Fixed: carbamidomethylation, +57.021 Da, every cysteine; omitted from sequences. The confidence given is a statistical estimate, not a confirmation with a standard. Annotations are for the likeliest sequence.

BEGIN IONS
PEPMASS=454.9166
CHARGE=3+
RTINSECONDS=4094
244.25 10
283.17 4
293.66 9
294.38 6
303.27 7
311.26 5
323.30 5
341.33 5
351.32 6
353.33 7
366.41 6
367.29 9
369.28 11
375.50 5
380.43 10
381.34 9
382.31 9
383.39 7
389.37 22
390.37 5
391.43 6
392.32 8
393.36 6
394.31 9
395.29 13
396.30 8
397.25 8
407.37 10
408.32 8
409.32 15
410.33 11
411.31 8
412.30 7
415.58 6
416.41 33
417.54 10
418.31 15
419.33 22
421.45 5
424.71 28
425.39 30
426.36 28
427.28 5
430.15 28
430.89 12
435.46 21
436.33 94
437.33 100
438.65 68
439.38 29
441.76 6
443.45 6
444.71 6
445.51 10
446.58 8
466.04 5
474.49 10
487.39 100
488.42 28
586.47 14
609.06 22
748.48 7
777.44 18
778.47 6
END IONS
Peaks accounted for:
389.37 y3
366.41 y7++
430.15 y8++
487.39 y9++
438.65 b8++
Plausible peptides:
  YLLNQGADVTLR, fairly high
Theoretical neutral mass: 1361.7303 Da
Source protein: Ankyrin repeat and SAM domain-containing protein 6 (ANKS6, Q68DC2)
Residues: 378-389
Taxon: Homo sapiens
Neutral mass: 1361.728 Da
Order not fixed by the main ion series: Y1-L3, G6-D8, T10-R12

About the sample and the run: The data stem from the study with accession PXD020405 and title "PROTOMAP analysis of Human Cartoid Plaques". Origin (species): Homo sapiens. Conditions of this sample: material: carotid atherosclerotic plaque tissue; clinical group: carotid atherosclerosis; method: SDS-PAGE in-gel tryptic digest, label-free LC-MS/MS; fraction: gel band 11. Digest: trypsin. For these spectra the fragmentation method was CID. Fragment masses are of low resolution, good to about 0.5 m/z.